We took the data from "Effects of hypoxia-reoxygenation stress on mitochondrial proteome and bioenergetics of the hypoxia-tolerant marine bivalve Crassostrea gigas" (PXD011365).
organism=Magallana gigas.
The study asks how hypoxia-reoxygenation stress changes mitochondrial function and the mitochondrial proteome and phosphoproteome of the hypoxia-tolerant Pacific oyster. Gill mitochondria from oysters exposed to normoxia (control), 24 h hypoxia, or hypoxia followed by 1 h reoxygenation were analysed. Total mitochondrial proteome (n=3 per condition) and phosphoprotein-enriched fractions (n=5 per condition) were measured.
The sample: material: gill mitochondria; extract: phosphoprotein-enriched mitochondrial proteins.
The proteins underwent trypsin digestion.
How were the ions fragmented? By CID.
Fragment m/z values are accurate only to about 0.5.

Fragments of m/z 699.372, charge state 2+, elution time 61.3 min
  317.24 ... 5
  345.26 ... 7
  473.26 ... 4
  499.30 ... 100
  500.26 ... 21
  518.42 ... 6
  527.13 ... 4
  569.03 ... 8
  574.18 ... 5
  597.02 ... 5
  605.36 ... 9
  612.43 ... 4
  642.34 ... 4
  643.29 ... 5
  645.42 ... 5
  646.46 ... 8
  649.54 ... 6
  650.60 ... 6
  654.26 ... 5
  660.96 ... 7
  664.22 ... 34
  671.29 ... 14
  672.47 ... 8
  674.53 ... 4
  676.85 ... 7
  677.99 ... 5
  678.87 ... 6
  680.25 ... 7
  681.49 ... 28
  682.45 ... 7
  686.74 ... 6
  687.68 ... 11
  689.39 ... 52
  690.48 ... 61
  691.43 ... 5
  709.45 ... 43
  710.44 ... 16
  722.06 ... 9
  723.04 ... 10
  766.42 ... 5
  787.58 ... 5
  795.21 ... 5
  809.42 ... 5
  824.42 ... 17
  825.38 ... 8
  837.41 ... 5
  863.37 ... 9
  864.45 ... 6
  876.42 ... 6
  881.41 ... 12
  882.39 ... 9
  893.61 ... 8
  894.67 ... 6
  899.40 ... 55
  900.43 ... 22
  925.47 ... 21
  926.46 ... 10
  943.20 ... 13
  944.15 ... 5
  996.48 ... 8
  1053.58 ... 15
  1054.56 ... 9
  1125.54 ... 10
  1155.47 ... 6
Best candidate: STGVQTDPIPLNR (very strong)
Mods: none
Molecular formula: C59H100N18O21
Calculated monoisotopic mass: 1396.7310 Da
Backbone bonds with an ion: 8 of 12
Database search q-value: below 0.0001
Neutral mass: 1396.729 Da
Assignments: 317.24 a4, 345.26 b4, 473.26 b5, 499.30 y4, 500.26 y4+i, 574.18 b6, 605.36 y11^2, 612.43 y5, 671.29 b7-18, 689.39 b7, 690.48 parent-18^2, 709.45 y6, 710.44 y6+i, 824.42 y7, 825.38 y7+i, 881.41 b9-18, 899.40 b9, 900.43 b9+i, 925.47 y8, 926.46 y8+i, 996.48 b10, 1053.58 y9, 1054.56 y9+i